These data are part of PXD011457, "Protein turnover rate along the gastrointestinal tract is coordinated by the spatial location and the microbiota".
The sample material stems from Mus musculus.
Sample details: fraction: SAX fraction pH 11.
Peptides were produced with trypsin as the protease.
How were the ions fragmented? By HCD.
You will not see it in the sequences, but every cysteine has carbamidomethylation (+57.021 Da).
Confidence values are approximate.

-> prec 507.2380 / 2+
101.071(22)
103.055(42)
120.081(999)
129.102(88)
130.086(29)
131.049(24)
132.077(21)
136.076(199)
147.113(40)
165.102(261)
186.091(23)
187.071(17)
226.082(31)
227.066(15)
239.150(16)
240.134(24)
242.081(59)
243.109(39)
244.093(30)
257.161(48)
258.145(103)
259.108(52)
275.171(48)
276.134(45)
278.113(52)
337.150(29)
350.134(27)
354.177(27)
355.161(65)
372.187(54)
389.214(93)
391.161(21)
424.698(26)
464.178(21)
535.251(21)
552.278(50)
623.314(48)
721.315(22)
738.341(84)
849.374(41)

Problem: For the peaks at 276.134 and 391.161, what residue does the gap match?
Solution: A gap of 115.027 fits aspartate (D), residue mass 115.027.

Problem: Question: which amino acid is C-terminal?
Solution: That is lysine (K).

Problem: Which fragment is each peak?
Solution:
y1: 147.113
y2: 275.171
y3: 389.214
y4: 552.278
y5: 623.314
y6: 738.341
b2: 276.134
b3: 391.161
y1-H2O: 129.102
y1-NH3: 130.086
y2-H2O: 257.161
y2-NH3: 258.145
y3-NH3: 372.187
y4-NH3: 535.251
y6-NH3: 721.315
y7-NH3: 849.374
y7-H2O++: 424.698
b2-NH3: 259.108
int DA: 187.071
int NQ: 243.109
int QD: 244.093
int YN: 278.113
int DAY: 350.134
int DAYN: 464.178
imm(Q): 101.071
imm(F): 120.081
imm(Y): 136.076

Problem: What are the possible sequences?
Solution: FQDAYNQK, 0.99

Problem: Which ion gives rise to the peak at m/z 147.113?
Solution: m/z 147.113: y1, the last residue (K), charge 1+.

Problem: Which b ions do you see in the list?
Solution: b2 and b3.